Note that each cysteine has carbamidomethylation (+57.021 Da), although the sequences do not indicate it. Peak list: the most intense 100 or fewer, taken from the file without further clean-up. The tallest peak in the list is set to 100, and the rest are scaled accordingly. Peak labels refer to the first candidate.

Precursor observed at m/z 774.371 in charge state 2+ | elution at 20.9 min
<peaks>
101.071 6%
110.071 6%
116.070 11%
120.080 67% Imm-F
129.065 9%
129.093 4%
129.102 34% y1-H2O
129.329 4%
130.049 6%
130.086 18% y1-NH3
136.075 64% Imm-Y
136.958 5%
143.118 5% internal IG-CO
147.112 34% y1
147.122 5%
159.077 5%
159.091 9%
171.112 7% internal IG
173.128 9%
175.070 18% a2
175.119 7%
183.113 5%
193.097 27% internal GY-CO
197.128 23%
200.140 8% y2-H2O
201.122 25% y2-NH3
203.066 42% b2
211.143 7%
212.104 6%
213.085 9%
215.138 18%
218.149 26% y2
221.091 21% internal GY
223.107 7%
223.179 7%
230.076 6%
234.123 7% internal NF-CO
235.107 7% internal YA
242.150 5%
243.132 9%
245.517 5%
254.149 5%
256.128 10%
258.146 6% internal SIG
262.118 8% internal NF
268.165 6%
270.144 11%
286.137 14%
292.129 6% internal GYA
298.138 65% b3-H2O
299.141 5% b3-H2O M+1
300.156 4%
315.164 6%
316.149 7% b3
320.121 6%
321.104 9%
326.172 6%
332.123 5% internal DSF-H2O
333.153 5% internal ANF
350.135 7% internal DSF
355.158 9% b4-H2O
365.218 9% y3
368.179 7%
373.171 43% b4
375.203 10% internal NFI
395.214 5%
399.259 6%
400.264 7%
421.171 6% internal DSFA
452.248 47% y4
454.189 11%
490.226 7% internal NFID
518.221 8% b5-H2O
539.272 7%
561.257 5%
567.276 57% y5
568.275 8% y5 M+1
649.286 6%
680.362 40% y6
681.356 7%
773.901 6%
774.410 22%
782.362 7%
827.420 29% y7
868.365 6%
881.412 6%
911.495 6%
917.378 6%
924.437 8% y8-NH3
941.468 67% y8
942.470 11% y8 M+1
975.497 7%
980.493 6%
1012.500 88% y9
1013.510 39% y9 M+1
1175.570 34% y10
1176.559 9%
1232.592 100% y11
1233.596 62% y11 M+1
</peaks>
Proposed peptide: DSIGYANFIDSFAK [99%]
Modifications: none
Formula: C71H102N16O23
Calculated monoisotopic mass: 1546.7304 Da
Matched intensity: 75%
Backbone bonds with an ion: 12 of 13
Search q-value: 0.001
Taxon: Dictyostelium discoideum
Order taken from the database: D1-S2

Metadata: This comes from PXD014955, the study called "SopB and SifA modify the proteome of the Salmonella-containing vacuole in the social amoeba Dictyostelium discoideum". Species in the dataset: Dictyostelium discoideum and Salmonella enterica subsp. enterica serovar Typhimurium str. 14028S. Digested with trypsin. Note that the data were acquired on Q Exactive with HCD fragmentation.